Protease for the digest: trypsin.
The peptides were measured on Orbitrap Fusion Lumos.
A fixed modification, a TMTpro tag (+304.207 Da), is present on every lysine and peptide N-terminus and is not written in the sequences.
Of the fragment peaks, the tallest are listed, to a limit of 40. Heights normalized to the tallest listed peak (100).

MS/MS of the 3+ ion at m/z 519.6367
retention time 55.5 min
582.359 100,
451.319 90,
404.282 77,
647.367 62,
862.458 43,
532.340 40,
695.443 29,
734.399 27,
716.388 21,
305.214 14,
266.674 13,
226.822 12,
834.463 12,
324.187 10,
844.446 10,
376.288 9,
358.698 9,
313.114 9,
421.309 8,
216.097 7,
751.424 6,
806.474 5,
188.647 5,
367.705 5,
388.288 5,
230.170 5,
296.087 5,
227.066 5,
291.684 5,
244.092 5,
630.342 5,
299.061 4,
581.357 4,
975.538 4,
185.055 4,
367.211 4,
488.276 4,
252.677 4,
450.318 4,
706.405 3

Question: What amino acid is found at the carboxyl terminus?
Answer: It is lysine (K).

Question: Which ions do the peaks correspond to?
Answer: y1 +K at 451.319; y2 +M at 582.359; y2^2 at 291.684; y3 +L at 695.443; b1 +V at 404.282; b2 +Q at 532.340; b3 +D at 647.367; b4 +S at 734.399; b5 +Q at 862.458; b6 +L at 975.538; y4-17 at 806.474; b3-17 at 630.342; b4-18 at 716.388; b5-18 at 844.446; a1 at 376.288; a4 at 706.405; a5 at 834.463; internal-SQ at 216.097; internal-QD at 244.092; whole tag at 305.214

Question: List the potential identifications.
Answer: VQDSQLMK - 0.99

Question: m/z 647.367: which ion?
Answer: The annotation at m/z 647.367 is b3, which stands for the first 3 residues (VQD), charge 1+.

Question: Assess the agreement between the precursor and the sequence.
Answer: The error is -0.4 ppm relative to the theoretical m/z of 519.6369.